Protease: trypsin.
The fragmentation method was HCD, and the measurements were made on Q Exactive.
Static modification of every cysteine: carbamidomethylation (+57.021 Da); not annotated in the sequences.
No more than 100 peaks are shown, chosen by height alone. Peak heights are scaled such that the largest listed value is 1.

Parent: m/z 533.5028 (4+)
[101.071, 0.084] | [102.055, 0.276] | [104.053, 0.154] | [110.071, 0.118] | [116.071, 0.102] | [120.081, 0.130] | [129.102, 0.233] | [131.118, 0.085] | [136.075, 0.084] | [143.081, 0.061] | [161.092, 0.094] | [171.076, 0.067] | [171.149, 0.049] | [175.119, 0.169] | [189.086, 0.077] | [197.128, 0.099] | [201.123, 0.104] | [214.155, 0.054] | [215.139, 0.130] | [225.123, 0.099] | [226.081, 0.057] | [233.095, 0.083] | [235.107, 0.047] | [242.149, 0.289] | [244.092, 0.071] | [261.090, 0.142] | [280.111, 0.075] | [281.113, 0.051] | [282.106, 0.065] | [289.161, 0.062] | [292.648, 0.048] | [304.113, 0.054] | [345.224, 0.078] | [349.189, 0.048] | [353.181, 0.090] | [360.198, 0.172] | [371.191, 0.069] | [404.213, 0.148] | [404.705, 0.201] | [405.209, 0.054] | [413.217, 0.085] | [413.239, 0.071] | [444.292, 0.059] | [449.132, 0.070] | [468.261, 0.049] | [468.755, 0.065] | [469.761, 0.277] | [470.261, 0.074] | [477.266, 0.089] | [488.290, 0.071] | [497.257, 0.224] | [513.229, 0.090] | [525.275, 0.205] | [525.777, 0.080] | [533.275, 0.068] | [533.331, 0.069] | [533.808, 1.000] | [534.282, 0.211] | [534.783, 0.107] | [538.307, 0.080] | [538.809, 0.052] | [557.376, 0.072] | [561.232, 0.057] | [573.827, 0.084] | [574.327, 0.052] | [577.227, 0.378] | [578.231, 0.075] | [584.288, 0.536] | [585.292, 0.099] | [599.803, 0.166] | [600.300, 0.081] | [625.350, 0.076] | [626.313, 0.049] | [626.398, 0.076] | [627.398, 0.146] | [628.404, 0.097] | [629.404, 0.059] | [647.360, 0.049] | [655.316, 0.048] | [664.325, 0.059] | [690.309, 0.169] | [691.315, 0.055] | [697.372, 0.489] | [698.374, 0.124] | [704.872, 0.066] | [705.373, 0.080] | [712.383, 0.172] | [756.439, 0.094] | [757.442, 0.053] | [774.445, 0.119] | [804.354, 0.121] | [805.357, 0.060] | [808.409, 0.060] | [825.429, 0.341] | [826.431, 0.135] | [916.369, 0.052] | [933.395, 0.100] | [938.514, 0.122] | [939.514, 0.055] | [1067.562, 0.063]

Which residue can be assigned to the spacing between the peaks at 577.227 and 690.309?
For a gap of 113.082, the match is leucine or isoleucine (L/I), with residue mass 113.084.

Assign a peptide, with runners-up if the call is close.
KM[Oxidation]EGDLNEMEIQLSHANR [99%]

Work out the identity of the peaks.
101.071 → Imm-Q
102.055 → Imm-E
104.053 → Imm-M
110.071 → Imm-H
175.119 → y1
201.123 → int. LS
214.155 → int. IQ-CO
226.081 → int. NE-H2O
233.095 → int. EM-CO
242.149 → int. IQ
244.092 → int. NE
261.090 → int. EM
280.111 → b5-H2O²⁺
289.161 → y2
292.648 → y5²⁺
349.189 → y6²⁺
353.181 → int. EIQ-H2O
360.198 → y3
371.191 → int. EIQ
404.213 → y7-H2O²⁺
404.705 → y7-NH3²⁺
405.209 → y7-NH3²⁺ isotope
413.217 → y7²⁺
449.132 → int. M[Oxidation]EGD
469.761 → y8²⁺
470.261 → y8²⁺ isotope
497.257 → y4
513.229 → b5-CH4SO
525.275 → y9-H2O²⁺
525.777 → y9-H2O²⁺ isotope
577.227 → b5
578.231 → b5 isotope
584.288 → y5
585.292 → y5 isotope
599.803 → y10²⁺
600.300 → y10²⁺ isotope
626.313 → b6-CH4SO
655.316 → y11-H2O²⁺
664.325 → y11²⁺
690.309 → b6
691.315 → b6 isotope
697.372 → y6
698.374 → y6 isotope
804.354 → b7
805.357 → b7 isotope
808.409 → y7-NH3
825.429 → y7
826.431 → y7 isotope
916.369 → b8-NH3
933.395 → b8
938.514 → y8
939.514 → y8 isotope
1067.562 → y9